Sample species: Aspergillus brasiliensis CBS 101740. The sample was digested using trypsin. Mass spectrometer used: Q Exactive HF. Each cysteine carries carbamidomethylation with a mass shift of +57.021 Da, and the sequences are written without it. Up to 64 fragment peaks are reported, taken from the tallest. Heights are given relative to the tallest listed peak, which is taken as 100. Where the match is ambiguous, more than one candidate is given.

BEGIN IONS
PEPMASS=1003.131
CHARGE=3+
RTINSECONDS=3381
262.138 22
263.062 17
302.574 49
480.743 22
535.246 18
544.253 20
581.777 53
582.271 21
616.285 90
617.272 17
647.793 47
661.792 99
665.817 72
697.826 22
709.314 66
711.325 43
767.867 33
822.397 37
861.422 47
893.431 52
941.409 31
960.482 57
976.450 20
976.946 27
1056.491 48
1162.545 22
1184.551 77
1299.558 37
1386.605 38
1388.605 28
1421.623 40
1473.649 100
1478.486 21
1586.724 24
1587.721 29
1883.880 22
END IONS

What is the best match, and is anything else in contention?
* SLEGHSHIVSDCVISSDGAYALSSSWDK (99%)

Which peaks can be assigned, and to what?
y14 1473.649
b12²⁺ 661.792
y11 1184.551
y6 709.314
b9 960.482
b11²⁺ 581.777
y8 893.431
y9 1056.491
b8 861.422
b13²⁺ 711.325
b13 1421.623
y13 1386.605
y7 822.397
b14²⁺ 767.867
y15 13C 1587.721
b19²⁺ 13C 976.946
y15 1586.724
b9²⁺ 480.743
b11 1162.545
y2 262.138
b19²⁺ 976.450
y4 535.246

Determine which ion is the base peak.
m/z 1473.649 is y14: the last 14 residues (SSDGAYALSSSWDK), charge 1+.

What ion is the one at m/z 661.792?
The peak at m/z 661.792 is b12²⁺: the first 12 residues (SLEGHSHIVSDC), charge 2+.

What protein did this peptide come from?
Uncharacterized protein (ASPBRDRAFT_39823, A0A1L9USF9), residues 58 to 85.